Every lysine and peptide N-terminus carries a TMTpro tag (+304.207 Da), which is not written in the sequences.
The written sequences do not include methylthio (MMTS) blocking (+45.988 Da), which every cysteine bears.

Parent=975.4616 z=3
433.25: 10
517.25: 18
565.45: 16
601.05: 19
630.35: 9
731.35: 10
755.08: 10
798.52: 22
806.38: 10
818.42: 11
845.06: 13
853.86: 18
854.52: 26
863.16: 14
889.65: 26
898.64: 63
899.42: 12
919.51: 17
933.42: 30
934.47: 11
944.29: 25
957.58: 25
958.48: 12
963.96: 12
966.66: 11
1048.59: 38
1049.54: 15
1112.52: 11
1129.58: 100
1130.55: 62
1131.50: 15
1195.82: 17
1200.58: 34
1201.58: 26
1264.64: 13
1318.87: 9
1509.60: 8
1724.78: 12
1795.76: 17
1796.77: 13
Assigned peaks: y4 at 517.25, y5 +L at 630.35, y6 +T at 731.35, y7 +S at 818.42, y8 +D at 933.42, y10 +PV at 1129.58, y10^2+ at 565.45, y11 +A at 1200.58, y11^2+ at 601.05, b1 +Q at 433.25, b5 at 806.38, b6 +L at 919.51, b7 +E at 1048.59, b9 +SE at 1264.64, b11^2+ +ED at 755.08, b12^2+ +S at 798.52, b13 +E at 1724.78, b13^2+ at 863.16, b14 +A at 1795.76, b14^2+ at 898.64, b22^2+ at 1318.87, y10-NH3 at 1112.52, b13-H2O^2+ at 853.86, b14-H2O^2+ at 889.65, b20-H2O^2+ at 1195.82, y8 13C at 934.47, b7 13C at 1049.54, y10 13C at 1130.55, y11 13C at 1201.58, b14 13C at 1796.77
Proposed peptides:
- QSATNLESEEDSEAPVDSTLNNNR	0.99
Chemical formula: C111[13C]7H191N33[15N]2O51
Monoisotopic mass: 2923.3604 Da
Share of listed intensity explained: 81%
Bonds covered: 15 of 23
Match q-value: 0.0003
Organism: Homo sapiens
Residues whose order the peaks leave open: S2-N5, S8-E9, E10-D11, P15-V16, N23-R24

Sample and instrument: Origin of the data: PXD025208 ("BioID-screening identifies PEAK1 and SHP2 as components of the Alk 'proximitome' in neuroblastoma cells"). The sample under study is from Homo sapiens. Recorded for this sample: strain: neuroblastoma cell line expressing inducible ALK-BirA*; material: cells; extract: streptavidin pull-down of biotinylated proteins. The enzyme used for digestion was trypsin. Measured on Orbitrap Fusion Lumos (CID). The fragment scans are low resolution (about ±0.5 m/z).